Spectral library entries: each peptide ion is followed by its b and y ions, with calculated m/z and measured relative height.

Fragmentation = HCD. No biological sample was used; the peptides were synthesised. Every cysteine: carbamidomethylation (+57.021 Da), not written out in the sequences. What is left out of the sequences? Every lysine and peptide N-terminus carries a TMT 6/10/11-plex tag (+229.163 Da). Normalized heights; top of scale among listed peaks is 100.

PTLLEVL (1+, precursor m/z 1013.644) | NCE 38
882.550,11[b6] 783.481,78[b5] 654.439,63[b4] 541.355,100[b3]
428.271,92[b2] 327.223,3[b1]

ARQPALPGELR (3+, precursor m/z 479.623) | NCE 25
980.552,1[y9] 866.541,4[b6] 852.494,7[y8] 755.441,1[y7]
753.457,1[b5] 684.404,4[y6] 631.875,12[b10^2] 575.333,100[b9^2]
571.320,21[y5] 510.811,5[b8^2] 457.308,3[b2] 433.774,13[b6^2]
377.232,5[b5^2] 293.187,9[b3^2] 288.203,57[y2] 286.164,8[y5^2]
229.158,5[b2^2] 175.119,10[y1]

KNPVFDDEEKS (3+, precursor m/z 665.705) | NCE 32
1408.679,1[y10] 1294.636,5[y9] 1274.714,1[b7] 1197.584,2[y8]
1159.688,2[b6] 1098.515,24[y7] 1044.661,1[b5] 951.447,14[y6]
897.592,3[b4] 836.420,21[y5] 766.904,9[b9^2] 721.393,22[y4]
702.382,9[b8^2] 701.471,13[b2] 647.822,2[y9^2] 637.861,40[b7^2]
592.350,14[y3] 587.428,8[b1] 580.347,52[b6^2] 522.834,26[b5^2]
463.308,22[y2] 449.300,100[b4^2] 399.766,29[b3^2] 351.239,65[b2^2]
294.218,12[b1^2]

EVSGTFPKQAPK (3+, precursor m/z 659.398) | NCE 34
1126.735,7[y6] 1029.682,4[y5] 850.451,28[b6] 809.490,31[y11^2]
800.959,4[b11^2] 759.956,27[y10^2] 752.432,43[b10^2] 716.914,49[b9^2]
716.440,18[y9^2] 703.382,36[b5] 687.929,6[y8^2] 672.424,22[y4]
652.884,41[b8^2] 637.405,22[y7^2] 602.335,10[b4] 563.871,97[y6^2]
545.313,9[b3] 544.366,33[y3] 515.345,3[y5^2] 473.328,100[y2]
458.281,26[b2] 376.276,24[y1] 359.213,63[b1]

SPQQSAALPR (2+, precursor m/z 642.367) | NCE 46
1012.562,5[b8] 967.532,60[y9] 899.478,35[b7] 870.479,15[y8]
828.441,60[b6] 757.404,45[b5] 742.421,22[y7] 670.372,31[b4]
614.362,29[y6] 542.314,75[b3] 527.330,20[y5] 456.293,22[y4]
414.255,4[b2] 385.256,15[y3] 317.202,100[b1] 272.172,90[y2]
175.119,87[y1]

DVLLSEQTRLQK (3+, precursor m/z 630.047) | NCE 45
1331.784,4[y9] 1014.567,3[b7] 886.508,5[b6] 772.472,6[y11^2]
757.466,8[b5] 722.938,2[y10^2] 670.434,15[b4] 666.396,4[y9^2]
636.361,2[b9^2] 617.418,13[y3] 609.854,2[y8^2] 557.350,43[b3]
504.334,17[y2] 501.816,7[y6^2] 444.266,43[b2] 376.276,67[y1]
345.197,100[b1]

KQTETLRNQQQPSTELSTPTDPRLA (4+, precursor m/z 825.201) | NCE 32
1265.187,4[b18^2] 1214.663,4[b17^2] 1171.147,5[b16^2] 1114.605,8[b15^2]
1070.584,2[y10] 1050.084,2[b14^2] 999.560,2[b13^2] 957.500,6[y9]
948.170,9[b21^3] 907.518,16[b11^2] 870.468,3[y8] 843.794,2[b18^3]
843.489,4[b10^2] 810.111,7[b17^3] 781.101,15[b16^3] 779.459,1[b9^2]
769.420,14[y7] 743.406,25[b15^3] 700.392,4[b14^3] 672.367,1[y6]
666.709,4[b13^3] 637.699,1[b12^3] 605.348,9[b11^3] 473.292,1[b4^2]
456.293,100[y4] 439.275,2[b7^3] 435.738,2[y8^2] 385.214,6[y7^2]

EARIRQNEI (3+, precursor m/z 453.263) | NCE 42
772.431,15[y6] 699.435,14[b4] 659.347,24[y5] 549.323,12[b7^2]
500.288,46[y8^2] 492.301,37[b6^2] 430.250,37[b2] 428.272,83[b5^2]
359.213,100[b1] 350.221,17[b4^2] 293.679,80[b3^2] 132.102,47[y1]

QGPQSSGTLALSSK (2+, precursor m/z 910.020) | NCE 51
1085.579,2[b9] 972.495,5[b8] 871.447,8[b7] 847.545,1[y6]
814.426,5[b6] 734.461,3[y5] 727.394,8[b5] 663.424,5[y4]
640.362,17[b4] 550.340,14[y3] 512.303,7[b3] 463.308,15[y2]
415.250,52[b2] 376.276,23[y1] 358.229,100[b1]